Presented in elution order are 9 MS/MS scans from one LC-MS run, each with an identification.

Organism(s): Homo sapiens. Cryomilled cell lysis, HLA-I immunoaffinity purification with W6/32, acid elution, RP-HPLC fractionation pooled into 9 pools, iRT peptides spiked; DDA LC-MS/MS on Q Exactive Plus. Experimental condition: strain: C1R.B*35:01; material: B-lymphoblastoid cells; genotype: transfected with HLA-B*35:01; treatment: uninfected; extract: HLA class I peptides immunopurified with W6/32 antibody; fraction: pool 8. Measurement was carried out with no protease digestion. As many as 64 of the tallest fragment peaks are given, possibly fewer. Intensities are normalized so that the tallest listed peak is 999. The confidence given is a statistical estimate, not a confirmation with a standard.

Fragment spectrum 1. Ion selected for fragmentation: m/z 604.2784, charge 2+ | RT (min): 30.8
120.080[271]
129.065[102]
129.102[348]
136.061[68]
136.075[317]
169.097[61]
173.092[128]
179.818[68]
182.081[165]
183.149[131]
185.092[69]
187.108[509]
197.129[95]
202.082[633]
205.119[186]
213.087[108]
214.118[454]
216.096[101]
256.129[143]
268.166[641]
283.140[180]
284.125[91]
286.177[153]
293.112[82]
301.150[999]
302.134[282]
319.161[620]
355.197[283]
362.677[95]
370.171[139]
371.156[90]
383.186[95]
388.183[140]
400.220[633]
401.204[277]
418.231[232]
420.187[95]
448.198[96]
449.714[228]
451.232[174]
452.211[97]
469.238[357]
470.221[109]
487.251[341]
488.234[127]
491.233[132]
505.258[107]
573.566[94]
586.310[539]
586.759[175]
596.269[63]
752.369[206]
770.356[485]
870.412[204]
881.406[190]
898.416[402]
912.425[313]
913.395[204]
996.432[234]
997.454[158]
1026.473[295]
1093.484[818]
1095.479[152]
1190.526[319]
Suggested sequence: NPASVHEYQY (prob. 0.90) / VSNSVVSEEEE (prob. 0.05)
Different peptides fit this precursor.
Formula: C54H74N14O18
Marked peaks for the leading candidate: 1093.484 = y9, 898.416 = b8, 469.238 = b5, 136.075 = immonium Y, 1026.473 = b9, 355.197 = internal PASV, 996.432 = y8, 449.714 = b8^2, 870.412 = a8, 283.140 = b3, 451.232 = b5-18, 182.081 = y1, 256.129 = internal PAS, 370.171 = b4, 452.211 = b5-17, 293.112 = y2-17

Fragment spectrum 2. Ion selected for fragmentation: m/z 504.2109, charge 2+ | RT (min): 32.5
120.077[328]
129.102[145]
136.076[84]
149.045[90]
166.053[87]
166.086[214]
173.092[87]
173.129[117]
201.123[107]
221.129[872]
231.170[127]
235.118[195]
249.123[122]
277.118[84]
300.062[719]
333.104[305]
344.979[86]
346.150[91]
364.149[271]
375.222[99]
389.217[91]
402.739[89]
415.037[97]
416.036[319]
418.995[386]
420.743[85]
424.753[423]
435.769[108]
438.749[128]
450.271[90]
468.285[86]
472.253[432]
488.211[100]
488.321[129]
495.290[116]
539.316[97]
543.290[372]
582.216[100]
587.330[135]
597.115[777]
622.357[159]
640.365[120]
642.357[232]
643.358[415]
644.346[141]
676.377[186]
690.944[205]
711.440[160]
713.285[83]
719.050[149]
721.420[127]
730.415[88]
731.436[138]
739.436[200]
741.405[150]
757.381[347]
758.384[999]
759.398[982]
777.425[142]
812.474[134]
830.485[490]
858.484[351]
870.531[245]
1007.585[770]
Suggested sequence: SPDNGQNEF (prob. 0.90)
Formula: C41H58N12O18
Marked peaks: 166.086 = y1, 582.216 = b6-17, 277.118 = y2-18, 713.285 = b7

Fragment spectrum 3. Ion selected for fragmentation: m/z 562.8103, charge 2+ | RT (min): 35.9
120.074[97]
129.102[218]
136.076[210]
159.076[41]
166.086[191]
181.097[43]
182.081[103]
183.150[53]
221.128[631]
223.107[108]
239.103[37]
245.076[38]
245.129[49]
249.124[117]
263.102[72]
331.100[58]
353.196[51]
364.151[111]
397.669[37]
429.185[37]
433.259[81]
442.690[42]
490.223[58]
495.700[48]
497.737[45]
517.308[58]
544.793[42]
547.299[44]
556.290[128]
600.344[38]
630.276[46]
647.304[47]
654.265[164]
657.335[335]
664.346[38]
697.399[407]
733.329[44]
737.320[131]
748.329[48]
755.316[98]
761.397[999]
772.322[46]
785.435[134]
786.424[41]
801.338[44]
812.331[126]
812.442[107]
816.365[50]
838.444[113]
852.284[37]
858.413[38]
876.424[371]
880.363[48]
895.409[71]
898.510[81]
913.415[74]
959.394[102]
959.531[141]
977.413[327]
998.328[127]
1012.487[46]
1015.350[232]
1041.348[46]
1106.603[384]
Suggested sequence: EPIKTFSRF (prob. 0.90)
Formula: C53H81N13O14
Marked peaks: 657.335 = y5, 166.086 = y1, 959.531 = b8, 785.435 = y6, 556.290 = y4, 898.510 = y7

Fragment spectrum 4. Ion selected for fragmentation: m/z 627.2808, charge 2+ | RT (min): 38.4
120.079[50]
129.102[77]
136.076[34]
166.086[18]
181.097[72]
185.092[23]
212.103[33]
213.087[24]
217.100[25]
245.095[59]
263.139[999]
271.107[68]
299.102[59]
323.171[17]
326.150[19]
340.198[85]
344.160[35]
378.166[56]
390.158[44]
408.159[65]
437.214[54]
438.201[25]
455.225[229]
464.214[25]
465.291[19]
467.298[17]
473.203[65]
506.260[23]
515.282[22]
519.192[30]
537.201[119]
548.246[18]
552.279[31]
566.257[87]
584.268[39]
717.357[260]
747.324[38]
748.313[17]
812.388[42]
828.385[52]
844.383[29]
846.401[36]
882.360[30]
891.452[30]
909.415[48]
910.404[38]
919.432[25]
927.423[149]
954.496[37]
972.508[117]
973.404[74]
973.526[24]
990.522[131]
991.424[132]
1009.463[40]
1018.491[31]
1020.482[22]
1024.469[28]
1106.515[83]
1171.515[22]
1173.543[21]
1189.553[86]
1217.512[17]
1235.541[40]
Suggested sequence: M(ox)PYEPNKDPF (prob. 0.99)
Formula: C57H80N12O18S
Marked peaks: 263.139 = y2, 717.357 = y6, 455.225 = internal PNKD, 927.423 = b8-64, 991.424 = b8, 537.201 = b4, 340.198 = internal PNK, 1106.515 = y9, 973.404 = b8-18, 181.097 = b2-64, 408.159 = b3, 473.203 = b4-64, 245.095 = b2, 378.166 = y3, 828.385 = y7-18, 120.079 = immonium F, 812.388 = b7-64, 1009.463 = y8, 846.401 = y7, 344.160 = b3-64, 136.076 = immonium Y, 212.103 = internal PN, 552.279 = internal PNKDP, 519.192 = b4-18, 1024.469 = b9-64, 217.100 = a2, 213.087 = internal DP, 506.260 = y4, 185.092 = internal DP-28, 166.086 = y1

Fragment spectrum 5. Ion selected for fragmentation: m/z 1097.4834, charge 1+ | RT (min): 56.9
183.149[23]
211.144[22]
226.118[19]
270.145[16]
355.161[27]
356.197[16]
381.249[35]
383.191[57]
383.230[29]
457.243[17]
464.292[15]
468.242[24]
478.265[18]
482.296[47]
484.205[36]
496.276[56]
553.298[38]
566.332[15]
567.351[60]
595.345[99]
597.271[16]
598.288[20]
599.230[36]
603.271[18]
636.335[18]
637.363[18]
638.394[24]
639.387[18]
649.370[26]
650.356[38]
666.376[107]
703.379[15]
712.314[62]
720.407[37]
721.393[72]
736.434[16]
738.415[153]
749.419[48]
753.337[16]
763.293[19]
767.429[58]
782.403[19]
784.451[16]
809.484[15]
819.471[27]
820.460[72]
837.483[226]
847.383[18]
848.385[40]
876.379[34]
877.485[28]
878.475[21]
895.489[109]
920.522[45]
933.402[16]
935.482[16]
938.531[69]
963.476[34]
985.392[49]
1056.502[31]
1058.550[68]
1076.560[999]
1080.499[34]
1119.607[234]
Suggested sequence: LPQEEDYGF (prob. 0.90)
Formula: C50H68N10O18
Marked peaks: 712.314 = b6, 468.242 = b4, 183.149 = a2, 211.144 = b2

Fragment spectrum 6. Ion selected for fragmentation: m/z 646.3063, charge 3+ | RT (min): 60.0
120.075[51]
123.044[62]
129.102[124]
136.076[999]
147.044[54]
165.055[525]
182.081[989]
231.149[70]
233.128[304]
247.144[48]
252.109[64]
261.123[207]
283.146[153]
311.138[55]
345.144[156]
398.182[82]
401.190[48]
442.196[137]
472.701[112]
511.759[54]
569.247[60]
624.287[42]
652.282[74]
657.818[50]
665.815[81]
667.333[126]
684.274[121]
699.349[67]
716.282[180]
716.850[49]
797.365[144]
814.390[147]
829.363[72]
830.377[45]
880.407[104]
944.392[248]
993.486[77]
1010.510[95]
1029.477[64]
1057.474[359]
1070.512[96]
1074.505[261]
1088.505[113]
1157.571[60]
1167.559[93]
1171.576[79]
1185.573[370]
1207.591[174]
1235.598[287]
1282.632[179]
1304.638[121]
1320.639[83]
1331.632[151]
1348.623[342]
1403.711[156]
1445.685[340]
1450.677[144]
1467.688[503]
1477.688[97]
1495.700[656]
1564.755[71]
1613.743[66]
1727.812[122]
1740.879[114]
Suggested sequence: YPHNGM(ox)IDLKYFPYY (prob. 0.99)
Formula: C94H125N19O24S
Marked peaks: 136.076 = immonium Y, 182.081 = y1, 1495.700 = b12, 1185.573 = b10, 1057.474 = b9, 1348.623 = b11, 233.128 = a2, 944.392 = b8, 261.123 = b2, 716.282 = b6, 345.144 = y2, 283.146 = internal YF-28, 442.196 = y3, 472.701 = b8^2, 1477.688 = b12-18, 1167.559 = b10-18, 1320.639 = a11, 398.182 = b3, 665.815 = b11-18^2, 652.282 = b6-64, 829.363 = b7, 1029.477 = a9, 252.109 = internal HN, 1157.571 = a10, 569.247 = b5, 311.138 = internal YF, 830.377 = y13-17^2

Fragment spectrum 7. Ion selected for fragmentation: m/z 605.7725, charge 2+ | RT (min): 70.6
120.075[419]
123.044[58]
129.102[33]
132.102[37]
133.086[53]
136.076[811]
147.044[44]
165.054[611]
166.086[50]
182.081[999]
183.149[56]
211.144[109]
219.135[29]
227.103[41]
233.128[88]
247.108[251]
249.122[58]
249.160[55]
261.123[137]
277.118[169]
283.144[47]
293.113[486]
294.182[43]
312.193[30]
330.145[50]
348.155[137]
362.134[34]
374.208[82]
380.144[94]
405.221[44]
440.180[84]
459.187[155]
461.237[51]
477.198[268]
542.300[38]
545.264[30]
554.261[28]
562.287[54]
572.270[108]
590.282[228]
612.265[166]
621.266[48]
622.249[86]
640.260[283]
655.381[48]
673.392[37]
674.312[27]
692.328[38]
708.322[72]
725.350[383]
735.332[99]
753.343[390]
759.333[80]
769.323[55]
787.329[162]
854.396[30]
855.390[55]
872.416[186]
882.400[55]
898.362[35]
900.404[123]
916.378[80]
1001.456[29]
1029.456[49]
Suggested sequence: LPYSEYFEY (prob. 0.99)
Formula: C60H75N9O18
Marked peaks: 182.081 = y1, 136.076 = immonium Y, 293.113 = y2-18, 753.343 = b6, 725.350 = a6, 640.260 = internal PYSEY, 477.198 = internal PYSE, 590.282 = b5, 872.416 = a7, 277.118 = internal FE, 787.329 = internal PYSEYF, 261.123 = internal PY, 348.155 = internal PYS, 900.404 = b7, 211.144 = b2, 572.270 = b5-18, 735.332 = b6-18, 380.144 = internal YSE, 233.128 = internal PY-28, 440.180 = y3-18, 374.208 = b3, 249.122 = internal FE-28, 183.149 = a2, 882.400 = b7-18, 562.287 = a5, 461.237 = b4, 330.145 = internal PYS-18, 1029.456 = b8, 362.134 = internal YSE-18, 1001.456 = a8

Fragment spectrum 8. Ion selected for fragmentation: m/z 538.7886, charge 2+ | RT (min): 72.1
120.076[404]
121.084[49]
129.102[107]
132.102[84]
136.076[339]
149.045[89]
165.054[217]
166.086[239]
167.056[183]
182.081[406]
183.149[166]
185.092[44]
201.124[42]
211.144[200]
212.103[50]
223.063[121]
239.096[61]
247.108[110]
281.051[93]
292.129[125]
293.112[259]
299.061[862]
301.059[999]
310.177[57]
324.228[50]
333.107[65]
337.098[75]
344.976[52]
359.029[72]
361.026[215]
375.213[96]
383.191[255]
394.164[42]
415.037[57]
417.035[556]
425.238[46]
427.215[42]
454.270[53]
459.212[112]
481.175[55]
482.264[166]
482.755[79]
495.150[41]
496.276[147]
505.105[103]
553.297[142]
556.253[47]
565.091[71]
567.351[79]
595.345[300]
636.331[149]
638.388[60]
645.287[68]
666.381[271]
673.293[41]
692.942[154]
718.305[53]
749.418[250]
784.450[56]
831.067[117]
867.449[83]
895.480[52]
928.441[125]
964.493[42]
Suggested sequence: LPIGDVATQY (prob. 0.99)
Formula: C49H77N11O16
Marked peaks: 182.081 = y1, 136.076 = immonium Y, 595.345 = b6, 666.381 = b7, 293.112 = y2-17, 383.191 = internal PIGD, 749.418 = b8-18, 211.144 = b2, 183.149 = a2, 496.276 = b5, 553.297 = internal PIGDVA, 292.129 = y2-18, 567.351 = a6, 638.388 = a7, 895.480 = b9, 324.228 = b3, 394.164 = y3-17

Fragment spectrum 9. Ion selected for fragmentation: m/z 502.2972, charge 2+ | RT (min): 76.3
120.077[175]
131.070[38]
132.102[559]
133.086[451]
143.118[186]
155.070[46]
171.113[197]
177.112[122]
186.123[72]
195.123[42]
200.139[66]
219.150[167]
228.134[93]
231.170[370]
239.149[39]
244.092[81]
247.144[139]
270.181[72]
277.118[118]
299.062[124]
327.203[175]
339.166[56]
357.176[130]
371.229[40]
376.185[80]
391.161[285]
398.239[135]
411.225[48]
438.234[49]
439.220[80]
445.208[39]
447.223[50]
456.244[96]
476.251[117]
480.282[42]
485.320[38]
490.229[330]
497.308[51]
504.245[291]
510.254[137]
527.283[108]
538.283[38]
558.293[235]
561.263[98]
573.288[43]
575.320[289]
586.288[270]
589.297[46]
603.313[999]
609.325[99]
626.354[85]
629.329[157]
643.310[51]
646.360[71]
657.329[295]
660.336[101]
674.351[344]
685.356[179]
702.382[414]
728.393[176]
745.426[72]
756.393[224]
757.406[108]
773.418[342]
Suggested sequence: VFENIVAVL (prob. 0.99)
Formula: C48H78N10O13
Marked peaks: 603.313 = b5, 132.102 = y1, 702.382 = b6, 231.170 = y2, 773.418 = b7, 490.229 = b4, 504.245 = internal FENI, 575.320 = a5, 391.161 = internal FEN, 586.288 = b5-17, 756.393 = b7-17, 685.356 = b6-17, 327.203 = internal NIV, 219.150 = a2, 247.144 = b2, 398.239 = internal NIVA, 357.176 = internal ENI, 456.244 = internal ENIV, 376.185 = b3, 270.181 = internal VAV, 745.426 = a7, 339.166 = internal ENI-18